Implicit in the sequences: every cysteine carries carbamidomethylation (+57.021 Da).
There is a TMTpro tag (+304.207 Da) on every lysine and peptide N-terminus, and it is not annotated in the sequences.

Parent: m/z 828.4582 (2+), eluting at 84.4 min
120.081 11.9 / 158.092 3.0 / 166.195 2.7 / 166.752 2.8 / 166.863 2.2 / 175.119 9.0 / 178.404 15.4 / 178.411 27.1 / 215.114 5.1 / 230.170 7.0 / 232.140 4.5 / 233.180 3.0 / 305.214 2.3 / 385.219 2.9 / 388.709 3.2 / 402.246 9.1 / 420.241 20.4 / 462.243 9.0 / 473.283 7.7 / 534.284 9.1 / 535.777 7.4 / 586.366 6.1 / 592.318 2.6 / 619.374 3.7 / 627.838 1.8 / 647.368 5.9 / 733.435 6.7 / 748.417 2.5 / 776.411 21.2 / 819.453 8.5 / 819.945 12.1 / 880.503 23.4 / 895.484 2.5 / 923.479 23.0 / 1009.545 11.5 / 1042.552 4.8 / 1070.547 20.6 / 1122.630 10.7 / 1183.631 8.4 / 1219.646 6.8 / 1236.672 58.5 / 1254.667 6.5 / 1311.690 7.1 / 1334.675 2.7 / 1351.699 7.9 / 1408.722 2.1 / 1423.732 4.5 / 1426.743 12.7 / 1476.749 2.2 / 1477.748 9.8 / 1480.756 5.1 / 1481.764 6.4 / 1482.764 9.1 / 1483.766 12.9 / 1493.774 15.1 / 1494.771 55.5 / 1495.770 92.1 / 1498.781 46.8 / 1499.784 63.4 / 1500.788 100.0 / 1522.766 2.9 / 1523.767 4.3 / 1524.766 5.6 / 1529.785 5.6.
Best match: DNLEFFLAGIGR (99%)
PTMs: only the fixed ones
Calculated mass: 1654.9003 Da
Mass error: +0.9 ppm
Bonds covered: 11 of 11
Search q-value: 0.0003
Organism: Homo sapiens
Residues whose order the peaks leave open: none
Peak identities:
120.08	imm(F)
158.09	y1-NH3
175.12	y1
215.11	y2-NH3
232.14	y2
305.21	tag ion
385.22	y4-NH3
402.25	y4
420.24	b1
473.28	y5
534.28	b2
586.37	y6
619.37	a3
647.37	b3
733.44	y7
748.42	a4
776.41	b4
819.45	prec-H2O^2
819.95	prec-NH3^2
880.50	y8
895.48	a5
923.48	b5
1009.55	y9
1042.55	a6
1070.55	b6
1122.63	y10
1183.63	b7
1219.65	y11-NH3
1236.67	y11
1254.67	b8
1311.69	b9

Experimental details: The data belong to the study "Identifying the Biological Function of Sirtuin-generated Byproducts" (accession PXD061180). The sample was prepared from Homo sapiens. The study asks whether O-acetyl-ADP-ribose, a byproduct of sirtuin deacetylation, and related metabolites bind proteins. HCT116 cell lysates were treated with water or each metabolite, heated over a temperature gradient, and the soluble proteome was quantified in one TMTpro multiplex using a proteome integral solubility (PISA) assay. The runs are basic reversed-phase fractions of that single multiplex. The sample: strain: HCT116; material: cell lysate; extract: soluble fraction after 48-58 °C heat gradient; multiplexed treatments: water control, O-acetyl-ADP-ribose, ADP-ribose, nicotinamide, NAD, AMP (1 mM each). Peptides were generated by digestion with trypsin. Acquired on Orbitrap Fusion Lumos with HCD.